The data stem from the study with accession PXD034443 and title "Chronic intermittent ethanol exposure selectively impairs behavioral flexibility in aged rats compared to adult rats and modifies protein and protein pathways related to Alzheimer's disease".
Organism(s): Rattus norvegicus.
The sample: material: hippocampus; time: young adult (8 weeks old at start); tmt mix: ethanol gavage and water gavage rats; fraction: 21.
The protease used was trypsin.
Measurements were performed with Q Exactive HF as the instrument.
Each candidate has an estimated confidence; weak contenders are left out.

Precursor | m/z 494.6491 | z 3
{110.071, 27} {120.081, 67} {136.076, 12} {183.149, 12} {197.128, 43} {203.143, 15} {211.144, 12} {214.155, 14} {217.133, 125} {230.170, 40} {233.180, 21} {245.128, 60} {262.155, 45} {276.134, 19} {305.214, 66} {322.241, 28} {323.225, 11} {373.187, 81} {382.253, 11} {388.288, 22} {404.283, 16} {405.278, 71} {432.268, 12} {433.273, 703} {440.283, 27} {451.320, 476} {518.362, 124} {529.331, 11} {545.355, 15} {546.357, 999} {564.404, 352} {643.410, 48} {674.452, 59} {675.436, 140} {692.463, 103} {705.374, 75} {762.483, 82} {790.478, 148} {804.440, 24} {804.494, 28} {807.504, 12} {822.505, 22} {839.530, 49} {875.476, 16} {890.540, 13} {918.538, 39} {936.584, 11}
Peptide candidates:
1. (+304.21)-QLPFQLK(+304.21) | 99%
Elemental formula: C58[13C]14H118N12[15N]4O16; Calculated monoisotopic mass: 1480.9263 Da; Explained intensity: 88%; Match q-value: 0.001; Protein match: Zinc finger ZZ-type and EF-hand domain containing 1 (Zzef1, D3ZG78); Residues: 2236-2242; Measured neutral mass: 1480.925 Da; Residues the ladder does not order: none
Annotation: 546.357 b2; 433.273 b1; 451.320 y1; 564.404 y2; 790.478 b4; 675.436 y3-NH3; 217.133 internal-PF-CO; 518.362 a2; 692.463 y3; 762.483 a4; 373.187 internal-PFQ; 405.278 a1; 120.081 imm(F); 305.214 whole tag; 245.128 internal-PF; 674.452 y3-H2O; 839.530 y4; 643.410 b3; 918.538 b5; 822.505 y4-NH3; 276.134 internal-FQ; 890.540 a5; 211.144 internal-LP; 183.149 internal-LP-CO; 529.331 b2-NH3; 936.584 y5